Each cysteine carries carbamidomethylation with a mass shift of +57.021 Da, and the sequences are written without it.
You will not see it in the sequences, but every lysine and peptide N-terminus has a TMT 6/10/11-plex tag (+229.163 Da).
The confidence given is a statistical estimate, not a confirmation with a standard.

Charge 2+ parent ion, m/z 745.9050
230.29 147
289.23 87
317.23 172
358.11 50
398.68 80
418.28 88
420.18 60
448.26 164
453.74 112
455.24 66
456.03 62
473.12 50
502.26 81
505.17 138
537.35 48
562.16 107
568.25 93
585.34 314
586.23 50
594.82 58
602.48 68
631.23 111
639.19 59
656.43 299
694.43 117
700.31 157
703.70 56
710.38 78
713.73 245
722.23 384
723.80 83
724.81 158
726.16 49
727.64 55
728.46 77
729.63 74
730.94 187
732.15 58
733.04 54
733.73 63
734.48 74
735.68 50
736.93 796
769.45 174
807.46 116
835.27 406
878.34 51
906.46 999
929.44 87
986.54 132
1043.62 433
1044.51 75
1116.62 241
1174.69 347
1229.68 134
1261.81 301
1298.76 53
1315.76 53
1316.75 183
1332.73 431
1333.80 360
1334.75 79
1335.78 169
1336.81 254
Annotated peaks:
- 585.34: y5
- 656.43: y6 +A
- 769.45: y7 +I
- 929.44: y8 +C
- 986.54: y9 +G
- 1043.62: y10 +G
- 1174.69: y11 +M
- 317.23: b1 +S
- 448.26: b2 +M
- 505.17: b3 +G
- 562.16: b4 +G
- 722.23: b5 +C
- 906.46: b7 +IA
- 1116.62: b9 +PL
- 1229.68: b10 +I
- 1316.75: b11 +S
- 1298.76: b11-H2O
- 289.23: a1
- 420.18: a2
- 694.43: a5
- 807.46: a6
- 736.93: parent-H2O^2+
- 586.23: y5 iso1
- 1044.51: y10 iso1
Putative IDs:
#1 SMGGCIAPLISR (confidence 0.99)
PTMs: only the fixed ones
Elemental formula: C60[13C]4H112N17[15N]O18S2
Backbone bonds with an ion: 10 of 11
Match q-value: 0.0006
From protein: Alpha/beta hydrolase (PAPYR_7839, A0ABQ8UHB1)
Cleavage: one end was not made by the enzyme
Order taken from the database: P8-L9

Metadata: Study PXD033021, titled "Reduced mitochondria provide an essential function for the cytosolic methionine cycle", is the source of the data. The sample under study is from Paratrimastix pyriformis. Conditions of this sample: material: cells; tmt channels: differential centrifugation subcellular fractions (LOPIT). Protein cleavage by trypsin. Fragmentation was carried out by CID, with Orbitrap Fusion as the instrument. Fragment tolerance: 0.5 m/z.